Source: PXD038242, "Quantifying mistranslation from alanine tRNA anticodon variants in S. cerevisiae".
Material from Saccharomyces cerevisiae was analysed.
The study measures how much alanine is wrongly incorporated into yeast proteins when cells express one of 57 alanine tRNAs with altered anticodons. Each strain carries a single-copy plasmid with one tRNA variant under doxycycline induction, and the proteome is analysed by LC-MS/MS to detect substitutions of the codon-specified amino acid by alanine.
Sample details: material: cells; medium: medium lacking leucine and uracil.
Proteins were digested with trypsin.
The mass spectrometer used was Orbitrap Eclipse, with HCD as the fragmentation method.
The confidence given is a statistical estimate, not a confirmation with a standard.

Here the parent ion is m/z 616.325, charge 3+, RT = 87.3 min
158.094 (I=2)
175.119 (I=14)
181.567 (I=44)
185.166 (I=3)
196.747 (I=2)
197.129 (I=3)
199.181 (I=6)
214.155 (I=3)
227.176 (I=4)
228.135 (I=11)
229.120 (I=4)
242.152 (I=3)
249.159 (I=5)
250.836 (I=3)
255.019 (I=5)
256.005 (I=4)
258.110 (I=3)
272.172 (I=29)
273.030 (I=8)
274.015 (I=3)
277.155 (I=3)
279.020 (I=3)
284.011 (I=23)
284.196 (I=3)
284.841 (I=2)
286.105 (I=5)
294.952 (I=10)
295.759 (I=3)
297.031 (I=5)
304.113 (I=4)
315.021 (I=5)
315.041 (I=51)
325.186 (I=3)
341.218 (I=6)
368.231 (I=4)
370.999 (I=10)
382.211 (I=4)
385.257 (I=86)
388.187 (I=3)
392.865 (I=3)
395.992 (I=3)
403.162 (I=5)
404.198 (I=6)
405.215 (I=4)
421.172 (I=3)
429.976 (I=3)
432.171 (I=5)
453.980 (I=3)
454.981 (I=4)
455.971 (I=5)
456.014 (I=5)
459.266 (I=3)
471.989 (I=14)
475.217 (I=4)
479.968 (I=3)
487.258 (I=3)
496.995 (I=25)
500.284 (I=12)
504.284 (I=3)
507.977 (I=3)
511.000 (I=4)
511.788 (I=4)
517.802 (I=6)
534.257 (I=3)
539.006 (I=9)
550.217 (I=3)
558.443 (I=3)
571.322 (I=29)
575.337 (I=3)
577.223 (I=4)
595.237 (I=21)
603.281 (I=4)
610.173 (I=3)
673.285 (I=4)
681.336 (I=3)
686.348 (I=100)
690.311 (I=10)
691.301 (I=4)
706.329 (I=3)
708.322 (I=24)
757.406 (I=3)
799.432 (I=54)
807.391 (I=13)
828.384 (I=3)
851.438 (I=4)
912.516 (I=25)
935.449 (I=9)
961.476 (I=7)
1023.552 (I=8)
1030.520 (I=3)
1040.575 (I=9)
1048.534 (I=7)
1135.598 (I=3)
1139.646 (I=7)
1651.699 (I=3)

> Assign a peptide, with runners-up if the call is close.
SSEQYLVQLIDADPLR (very strong)

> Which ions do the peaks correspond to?
m/z 175.119: y_1 +R
m/z 385.257: y_3 +PL
m/z 500.284: y_4 +D
m/z 571.322: y_5 +A
m/z 686.348: y_6 +D
m/z 799.432: y_7 +I
m/z 912.516: y_8 +L
m/z 1040.575: y_9 +Q
m/z 1139.646: y_10 +V
m/z 304.113: b_3 +SSE
m/z 432.171: b_4 +Q
m/z 595.237: b_5 +Y
m/z 708.322: b_6 +L
m/z 807.391: b_7 +V
m/z 935.449: b_8 +Q
m/z 1048.534: b_9 +L
m/z 158.094: y_1-17
m/z 368.231: y_3-17
m/z 277.155: y_5-18^2+
m/z 1023.552: y_9-17
m/z 511.788: y_9-18^2+
m/z 286.105: b_3-18
m/z 577.223: b_5-18
m/z 690.311: b_6-18
m/z 691.301: b_6-17
m/z 1030.520: b_9-18
m/z 199.181: int LI-28
m/z 214.155: int QL-28
m/z 227.176: int LI
m/z 228.135: int VQ
m/z 229.120: int ID
m/z 242.152: int QL
m/z 258.110: int EQ
m/z 341.218: int LVQ
m/z 403.162: int EQY-18
m/z 405.215: int QYL
m/z 421.172: int EQY
m/z 504.284: int QYLV
m/z 534.257: int EQYL